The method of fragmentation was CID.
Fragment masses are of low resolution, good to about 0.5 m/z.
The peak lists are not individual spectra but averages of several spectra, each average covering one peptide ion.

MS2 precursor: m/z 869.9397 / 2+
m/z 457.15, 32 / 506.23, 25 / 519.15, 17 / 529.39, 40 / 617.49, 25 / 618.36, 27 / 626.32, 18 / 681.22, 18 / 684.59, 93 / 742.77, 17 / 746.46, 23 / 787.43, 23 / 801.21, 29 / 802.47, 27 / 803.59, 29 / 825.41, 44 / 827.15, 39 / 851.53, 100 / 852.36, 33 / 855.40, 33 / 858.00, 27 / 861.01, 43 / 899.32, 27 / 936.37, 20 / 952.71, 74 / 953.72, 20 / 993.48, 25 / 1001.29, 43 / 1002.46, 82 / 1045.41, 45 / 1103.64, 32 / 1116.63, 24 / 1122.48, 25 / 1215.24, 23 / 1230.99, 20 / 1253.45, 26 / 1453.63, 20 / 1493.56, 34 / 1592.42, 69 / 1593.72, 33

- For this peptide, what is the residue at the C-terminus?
  Lysine, i.e. K.

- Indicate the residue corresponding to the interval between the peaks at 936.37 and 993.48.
  For a gap of 57.11, the match is glycine (G), with residue mass 57.02.

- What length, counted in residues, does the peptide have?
  15 amino acid residues.

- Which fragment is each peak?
  506.23: y4 | 936.37: y8 | 993.48: y9 +G | 1253.45: y11 +PY | 684.59: y12++ +N | 746.46: b6 | 1045.41: b9 +GEI | 1493.56: b13 | 618.36: y11-H2O++ | 861.01: prec-H2O++

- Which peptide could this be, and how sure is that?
  Q[Gln->pyro-Glu]LFNPYGEITSM[Oxidation]IVK
Match confidence: 99%
Other candidates: none

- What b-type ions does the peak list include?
  b6, b9 and b13.